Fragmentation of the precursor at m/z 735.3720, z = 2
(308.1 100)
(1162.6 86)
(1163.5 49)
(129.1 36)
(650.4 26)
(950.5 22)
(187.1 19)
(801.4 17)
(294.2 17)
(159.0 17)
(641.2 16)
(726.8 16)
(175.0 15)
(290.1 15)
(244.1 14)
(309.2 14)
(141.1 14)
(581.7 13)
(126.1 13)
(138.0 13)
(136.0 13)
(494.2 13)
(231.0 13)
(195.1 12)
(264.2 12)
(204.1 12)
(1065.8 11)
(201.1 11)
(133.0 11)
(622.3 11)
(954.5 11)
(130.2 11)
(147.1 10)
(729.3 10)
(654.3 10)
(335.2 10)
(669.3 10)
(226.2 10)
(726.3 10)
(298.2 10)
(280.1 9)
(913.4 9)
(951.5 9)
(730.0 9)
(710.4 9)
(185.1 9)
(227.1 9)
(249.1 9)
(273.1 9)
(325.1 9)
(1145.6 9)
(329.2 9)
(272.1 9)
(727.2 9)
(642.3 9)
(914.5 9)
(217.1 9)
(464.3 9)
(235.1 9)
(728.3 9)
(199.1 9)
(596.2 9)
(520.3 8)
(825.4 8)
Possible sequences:
* LGHPDTLNQGE[Methyl]FK - 90%
Modified residues: methylation on E11; Elemental formula: C65H100N18O21; Monoisotopic mass: 1468.7310 Da; Cleavages seen: 7 of 12; From protein: Protein S100-A9 (S100A9, P06702); Position in protein: 26-38; Taxon: Homo sapiens; Observed mass: 1468.729 Da
Peak assignments: 147.1: y1 | 294.2: y2 | 494.2: y4 | 622.3: y5 | 950.5: y8 | 1162.6: y10 | 581.7: y10^2+ | 650.4: y11^2+ | 308.1: b3 | 520.3: b5 | 129.1: y1-H2O | 290.1: b3-H2O | 280.1: a3 | 726.3: parent-H2O^2+ | 951.5: y8 isotope | 1163.5: y10 isotope

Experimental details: Material from Homo sapiens was analysed. Pilot clinical proteomics study testing whether proteins measured in residual ThinPrep cervical cytology samples (notably MCM3 and EVPL) can discriminate women with no lesion (NILM), ASC-US and low-grade lesion or worse (≥LSIL). These runs are the label-free DDA shotgun analyses of individual patient ThinPrep samples, measured in monthly batches on two Orbitrap instruments; targeted PRM was used for quantification. Recorded for this sample: material: cervical cytology cells (ThinPrep liquid-based sample); method: Orbitrap Fusion Lumos, DDA. Digested with trypsin. The fragment scans are low resolution (about ±0.5 m/z).